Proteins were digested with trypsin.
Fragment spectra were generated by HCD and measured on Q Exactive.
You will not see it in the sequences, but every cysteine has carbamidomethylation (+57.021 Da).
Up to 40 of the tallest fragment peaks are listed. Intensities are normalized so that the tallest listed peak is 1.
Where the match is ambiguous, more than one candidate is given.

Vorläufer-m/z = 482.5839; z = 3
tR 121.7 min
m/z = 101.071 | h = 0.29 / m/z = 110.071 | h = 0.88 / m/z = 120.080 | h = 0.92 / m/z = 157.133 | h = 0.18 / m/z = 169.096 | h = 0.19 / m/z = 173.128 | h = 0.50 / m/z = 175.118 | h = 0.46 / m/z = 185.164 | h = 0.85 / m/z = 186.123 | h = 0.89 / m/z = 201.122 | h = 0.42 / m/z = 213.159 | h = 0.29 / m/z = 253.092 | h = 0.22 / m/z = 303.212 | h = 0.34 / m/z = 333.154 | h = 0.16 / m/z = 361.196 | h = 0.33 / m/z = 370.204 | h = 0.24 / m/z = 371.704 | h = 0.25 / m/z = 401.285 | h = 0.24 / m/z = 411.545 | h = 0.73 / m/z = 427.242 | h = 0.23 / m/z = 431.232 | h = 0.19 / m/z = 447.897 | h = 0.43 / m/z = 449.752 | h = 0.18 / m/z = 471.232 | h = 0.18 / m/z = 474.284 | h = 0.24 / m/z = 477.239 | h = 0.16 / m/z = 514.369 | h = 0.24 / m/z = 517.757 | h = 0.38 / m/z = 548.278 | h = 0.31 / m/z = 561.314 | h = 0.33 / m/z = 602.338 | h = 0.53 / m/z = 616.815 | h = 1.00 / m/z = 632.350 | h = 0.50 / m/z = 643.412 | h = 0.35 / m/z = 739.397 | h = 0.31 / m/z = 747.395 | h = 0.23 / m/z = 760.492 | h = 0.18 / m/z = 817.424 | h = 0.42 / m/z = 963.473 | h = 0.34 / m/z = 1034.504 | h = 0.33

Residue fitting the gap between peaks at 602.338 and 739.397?
The match is histidine (H): gap 137.059, residue mass 137.059.

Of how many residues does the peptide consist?
11 residues.

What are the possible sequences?
1. NVHDQLHQIWR - secure

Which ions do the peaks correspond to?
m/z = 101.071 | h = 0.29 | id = imm Q / m/z = 110.071 | h = 0.88 | id = imm H / m/z = 120.080 | h = 0.92 | id = ? / m/z = 157.133 | h = 0.18 | id = ? / m/z = 169.096 | h = 0.19 | id = ? / m/z = 173.128 | h = 0.50 | id = ? / m/z = 175.118 | h = 0.46 | id = y1 / m/z = 185.164 | h = 0.85 | id = ? / m/z = 186.123 | h = 0.89 | id = a2 / m/z = 201.122 | h = 0.42 | id = ? / m/z = 213.159 | h = 0.29 | id = ? / m/z = 253.092 | h = 0.22 | id = ? / m/z = 303.212 | h = 0.34 | id = ? / m/z = 333.154 | h = 0.16 | id = ? / m/z = 361.196 | h = 0.33 | id = y2 / m/z = 370.204 | h = 0.24 | id = y5++ / m/z = 371.704 | h = 0.25 | id = ? / m/z = 401.285 | h = 0.24 | id = ? / m/z = 411.545 | h = 0.73 | id = y9+++ / m/z = 427.242 | h = 0.23 | id = ? / m/z = 431.232 | h = 0.19 | id = ? / m/z = 447.897 | h = 0.43 | id = ? / m/z = 449.752 | h = 0.18 | id = ? / m/z = 471.232 | h = 0.18 | id = ? / m/z = 474.284 | h = 0.24 | id = y3 / m/z = 477.239 | h = 0.16 | id = ? / m/z = 514.369 | h = 0.24 | id = ? / m/z = 517.757 | h = 0.38 | id = ? / m/z = 548.278 | h = 0.31 | id = ? / m/z = 561.314 | h = 0.33 | id = ? / m/z = 602.338 | h = 0.53 | id = y4 / m/z = 616.815 | h = 1.00 | id = y9++ / m/z = 632.350 | h = 0.50 | id = ? / m/z = 643.412 | h = 0.35 | id = ? / m/z = 739.397 | h = 0.31 | id = y5 / m/z = 747.395 | h = 0.23 | id = ? / m/z = 760.492 | h = 0.18 | id = ? / m/z = 817.424 | h = 0.42 | id = ? / m/z = 963.473 | h = 0.34 | id = ? / m/z = 1034.504 | h = 0.33 | id = ?